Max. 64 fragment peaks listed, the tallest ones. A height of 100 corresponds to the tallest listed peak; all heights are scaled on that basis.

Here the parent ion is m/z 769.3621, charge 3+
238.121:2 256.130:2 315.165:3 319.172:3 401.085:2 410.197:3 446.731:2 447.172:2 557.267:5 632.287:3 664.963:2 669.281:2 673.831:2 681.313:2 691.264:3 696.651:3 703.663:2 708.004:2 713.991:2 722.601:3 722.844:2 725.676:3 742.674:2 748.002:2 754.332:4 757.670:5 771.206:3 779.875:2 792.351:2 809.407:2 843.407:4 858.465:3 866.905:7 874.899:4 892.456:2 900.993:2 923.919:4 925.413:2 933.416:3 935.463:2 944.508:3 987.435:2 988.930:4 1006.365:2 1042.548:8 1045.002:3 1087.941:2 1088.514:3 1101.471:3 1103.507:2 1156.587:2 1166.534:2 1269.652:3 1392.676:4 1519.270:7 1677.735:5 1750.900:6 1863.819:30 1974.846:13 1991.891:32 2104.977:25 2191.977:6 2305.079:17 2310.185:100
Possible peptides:
1. NSLQDQLDEEM(ox)EAKQNLER (confidence 90%)
Monoisotopic mass: 2305.0492 Da; Mass error: +6.6 ppm; Bond coverage: 8 of 18; Residues whose order the peaks leave open: Q6-L7, D8-E9, E10-E12, A13-R19
Annotation:
315.165 → b3
632.287 → y10++
669.281 → b6-NH3
754.332 → y12++
858.465 → y7
874.899 → y14++
923.919 → y15-NH3++
987.435 → y16-H2O++
1863.819 → y15
1974.846 → y16-NH3
1991.891 → y16
2104.977 → y17
2191.977 → y18

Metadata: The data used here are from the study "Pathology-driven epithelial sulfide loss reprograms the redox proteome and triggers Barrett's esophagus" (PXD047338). Sample: Homo sapiens. Conditions of this sample: material: esophageal biopsy. Proteins were cut into peptides with trypsin. Acquisition was done on timsTOF Pro 2.